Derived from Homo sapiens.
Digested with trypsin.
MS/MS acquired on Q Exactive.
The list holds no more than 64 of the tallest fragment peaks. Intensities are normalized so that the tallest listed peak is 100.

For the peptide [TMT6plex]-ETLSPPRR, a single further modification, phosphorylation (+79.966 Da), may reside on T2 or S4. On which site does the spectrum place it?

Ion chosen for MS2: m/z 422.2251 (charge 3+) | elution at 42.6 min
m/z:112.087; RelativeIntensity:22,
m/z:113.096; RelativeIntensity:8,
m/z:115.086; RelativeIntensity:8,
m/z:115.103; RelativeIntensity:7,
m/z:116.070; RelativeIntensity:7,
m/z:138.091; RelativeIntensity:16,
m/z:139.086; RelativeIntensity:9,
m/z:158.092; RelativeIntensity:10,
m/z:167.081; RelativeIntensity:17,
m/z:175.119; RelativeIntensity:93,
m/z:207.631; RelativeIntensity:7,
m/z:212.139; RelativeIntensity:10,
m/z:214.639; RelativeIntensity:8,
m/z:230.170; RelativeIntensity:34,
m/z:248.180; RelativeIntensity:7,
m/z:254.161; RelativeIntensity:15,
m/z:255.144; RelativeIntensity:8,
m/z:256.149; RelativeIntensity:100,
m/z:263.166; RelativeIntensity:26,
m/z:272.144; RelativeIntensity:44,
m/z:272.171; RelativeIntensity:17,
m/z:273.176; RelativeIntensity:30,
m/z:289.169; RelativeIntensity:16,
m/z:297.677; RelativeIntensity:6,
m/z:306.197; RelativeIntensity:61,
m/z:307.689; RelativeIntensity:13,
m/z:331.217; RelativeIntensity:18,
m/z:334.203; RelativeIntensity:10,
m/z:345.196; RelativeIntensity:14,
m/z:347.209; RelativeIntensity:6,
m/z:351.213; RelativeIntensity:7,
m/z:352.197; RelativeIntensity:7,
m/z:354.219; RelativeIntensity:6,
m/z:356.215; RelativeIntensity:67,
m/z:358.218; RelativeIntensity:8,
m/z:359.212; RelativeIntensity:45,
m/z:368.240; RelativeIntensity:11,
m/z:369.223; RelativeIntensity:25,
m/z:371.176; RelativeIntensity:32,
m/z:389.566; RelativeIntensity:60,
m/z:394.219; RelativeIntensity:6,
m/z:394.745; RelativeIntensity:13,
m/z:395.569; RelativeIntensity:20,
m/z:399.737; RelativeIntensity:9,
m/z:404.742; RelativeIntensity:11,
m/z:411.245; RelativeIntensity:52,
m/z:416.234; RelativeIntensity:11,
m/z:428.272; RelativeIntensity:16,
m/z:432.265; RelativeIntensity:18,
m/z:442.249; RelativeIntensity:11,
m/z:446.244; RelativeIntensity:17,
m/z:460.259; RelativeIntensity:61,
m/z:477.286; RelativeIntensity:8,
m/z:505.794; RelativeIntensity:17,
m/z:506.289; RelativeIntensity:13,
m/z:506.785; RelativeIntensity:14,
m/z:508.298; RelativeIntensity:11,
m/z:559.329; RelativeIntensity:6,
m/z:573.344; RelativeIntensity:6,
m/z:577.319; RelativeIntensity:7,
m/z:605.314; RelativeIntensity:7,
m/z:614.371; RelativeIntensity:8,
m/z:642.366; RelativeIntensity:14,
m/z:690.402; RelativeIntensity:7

S4 bears the modification, and the peptide is [TMT6plex]-ETLS[Phospho]PPRR. b2 at 460.259 and b3 at 573.344 will fit S4 but will not fit T2.

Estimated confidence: near certain
Assignments:
R-17 immonium: 112.087
y1-17: 158.092
y1: 175.119
y3^2+: 214.639
cleaved tag: 230.170
y4^2+: 263.166
y5-98^2+: 297.677
y2: 331.217
internal-PPR: 351.213
y6-98^2+: 354.219
b1: 359.212
prec-98^3+: 389.566
y7-98^2+: 404.742
y3-17: 411.245
y3: 428.272
a2: 432.265
b2-18: 442.249
b2: 460.259
y4-17: 508.298
b3: 573.344
b4-98: 642.366